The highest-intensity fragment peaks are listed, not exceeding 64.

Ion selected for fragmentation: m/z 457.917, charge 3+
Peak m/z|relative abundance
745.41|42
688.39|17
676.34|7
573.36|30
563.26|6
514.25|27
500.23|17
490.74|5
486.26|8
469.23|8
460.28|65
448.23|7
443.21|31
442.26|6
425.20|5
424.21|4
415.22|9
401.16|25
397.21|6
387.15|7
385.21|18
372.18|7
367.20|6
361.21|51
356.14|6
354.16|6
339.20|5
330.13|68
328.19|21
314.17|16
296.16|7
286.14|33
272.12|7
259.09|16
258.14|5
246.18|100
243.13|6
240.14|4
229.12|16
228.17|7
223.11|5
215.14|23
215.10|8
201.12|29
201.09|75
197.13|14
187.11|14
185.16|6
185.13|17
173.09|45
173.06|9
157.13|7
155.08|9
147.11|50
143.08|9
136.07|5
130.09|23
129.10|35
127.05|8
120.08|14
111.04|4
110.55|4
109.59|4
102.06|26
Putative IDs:
1) AEEIALGDIVDVK, probability 0.99
Modified residues: none
Bonds covered: 11 of 12
Measured neutral mass: 1370.729 Da
Order not fixed by the main ion series: A1-E2
Matched peaks: [(102.06, "imm(E)"), (129.10, "y1-H2O+"), (130.09, "y1-NH3+"), (147.11, "y1+"), (157.13, "int IA-CO"), (173.06, "int GD"), (173.09, "a2+"), (185.13, "int IA"), (187.11, "int VD-CO"), (201.09, "b2+"), (201.12, "int DI-CO"), (215.10, "int VD"), (215.14, "int EI-CO"), (228.17, "y2-H2O+"), (229.12, "int DI"), (243.13, "int EI"), (246.18, "y2+"), (259.09, "int EE"), (286.14, "int LGD"), (296.16, "int EIA-H2O"), (314.17, "int EIA"), (328.19, "int DIV"), (330.13, "b3+"), (354.16, "int EEI-H2O"), (361.21, "y3+"), (372.18, "int EEI"), (385.21, "int GDIV"), (415.22, "a4+"), (425.20, "b4-H2O+"), (442.26, "y4-H2O+"), (443.21, "b4+"), (460.28, "y4+"), (514.25, "b5+"), (573.36, "y5+"), (688.39, "y6+"), (745.41, "y7+")]

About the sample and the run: Sample organism: Mytilus edulis. Recorded for this sample: material: digestive gland mitochondria; extract: phosphoprotein enrichment; treatment: hypoxia-reoxygenation (10 min anoxia, 15 min reoxygenation). The proteins were cleaved with trypsin. Acquired on Q Exactive.